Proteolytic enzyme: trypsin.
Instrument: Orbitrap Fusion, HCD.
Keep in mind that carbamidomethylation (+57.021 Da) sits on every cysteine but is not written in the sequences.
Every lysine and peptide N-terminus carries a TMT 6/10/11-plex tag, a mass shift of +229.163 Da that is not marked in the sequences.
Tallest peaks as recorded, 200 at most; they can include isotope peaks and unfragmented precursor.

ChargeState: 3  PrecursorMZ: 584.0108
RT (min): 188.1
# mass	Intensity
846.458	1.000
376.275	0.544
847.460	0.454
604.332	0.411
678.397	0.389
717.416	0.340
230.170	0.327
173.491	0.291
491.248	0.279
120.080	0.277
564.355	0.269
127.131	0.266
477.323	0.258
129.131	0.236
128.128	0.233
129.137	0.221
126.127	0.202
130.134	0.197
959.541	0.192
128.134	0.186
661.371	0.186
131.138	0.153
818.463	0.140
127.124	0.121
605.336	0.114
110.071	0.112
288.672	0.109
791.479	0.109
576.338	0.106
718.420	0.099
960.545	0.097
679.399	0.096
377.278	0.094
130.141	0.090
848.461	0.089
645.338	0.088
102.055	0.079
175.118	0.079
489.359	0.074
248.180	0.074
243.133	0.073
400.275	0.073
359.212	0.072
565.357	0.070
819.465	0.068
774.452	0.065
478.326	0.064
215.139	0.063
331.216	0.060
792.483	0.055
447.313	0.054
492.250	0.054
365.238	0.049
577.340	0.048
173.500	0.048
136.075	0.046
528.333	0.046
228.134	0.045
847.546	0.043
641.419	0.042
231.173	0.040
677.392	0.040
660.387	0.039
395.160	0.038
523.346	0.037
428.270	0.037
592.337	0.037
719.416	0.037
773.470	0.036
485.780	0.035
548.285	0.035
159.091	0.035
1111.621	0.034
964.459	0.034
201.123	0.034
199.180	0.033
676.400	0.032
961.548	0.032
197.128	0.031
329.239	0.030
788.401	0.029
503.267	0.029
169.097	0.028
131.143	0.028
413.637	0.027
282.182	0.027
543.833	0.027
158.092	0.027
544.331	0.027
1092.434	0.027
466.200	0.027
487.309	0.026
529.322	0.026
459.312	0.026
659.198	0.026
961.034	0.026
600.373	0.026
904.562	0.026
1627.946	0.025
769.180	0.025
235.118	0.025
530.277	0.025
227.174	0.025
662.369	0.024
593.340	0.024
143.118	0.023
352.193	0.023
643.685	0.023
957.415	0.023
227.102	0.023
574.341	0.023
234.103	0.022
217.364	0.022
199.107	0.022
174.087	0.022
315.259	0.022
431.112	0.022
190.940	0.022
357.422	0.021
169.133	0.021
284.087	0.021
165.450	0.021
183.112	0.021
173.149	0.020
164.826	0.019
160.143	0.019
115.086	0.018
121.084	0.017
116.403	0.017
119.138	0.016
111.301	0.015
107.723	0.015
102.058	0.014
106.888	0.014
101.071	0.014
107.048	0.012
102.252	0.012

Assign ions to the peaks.
  376.275 y1 +K
  477.323 y2 +T
  564.355 y3 +S
  678.397 y4 +N
  791.479 y5 +L
  904.562 y6 +I
  331.216 b1 +T
  491.248 b2 +C
  604.332 b3 +I
  717.416 b4 +L
  846.458 b5 +E
  959.541 b6 +I
  459.312 y2-H2O
  660.387 y4-H2O
  661.371 y4-NH3
  773.470 y5-H2O
  774.452 y5-NH3
  576.338 a3
  818.463 a5
  199.180 int(IL-CO)
  215.139 int(LE-CO)
  227.174 int(IL)
  228.134 int(LN)
  243.133 int(LE)
  102.055 imm E
  230.170 whole tag
  126.127 reporter ion
  127.124 reporter ion
  127.131 reporter ion
  128.128 reporter ion
  128.134 reporter ion
  129.131 reporter ion
  129.137 reporter ion
  130.134 reporter ion
  130.141 reporter ion
  131.138 reporter ion
  131.143 reporter ion
  231.173 whole tag isotope
  377.278 y1 isotope
  478.326 y2 isotope
  492.250 b2 isotope
  565.357 y3 isotope
  577.340 a3 isotope
  605.336 b3 isotope
  662.369 y4-NH3 isotope
  679.399 y4 isotope
  718.420 b4 isotope
  792.483 y5 isotope
  819.465 a5 isotope
  847.460 b5 isotope
  848.461 b5 2nd isotope
  960.545 b6 isotope
  961.548 b6 2nd isotope

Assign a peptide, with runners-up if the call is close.
TCILEILNSTK (confidence 99%)

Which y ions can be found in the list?
y1, y2, y3, y4, y5 and y6.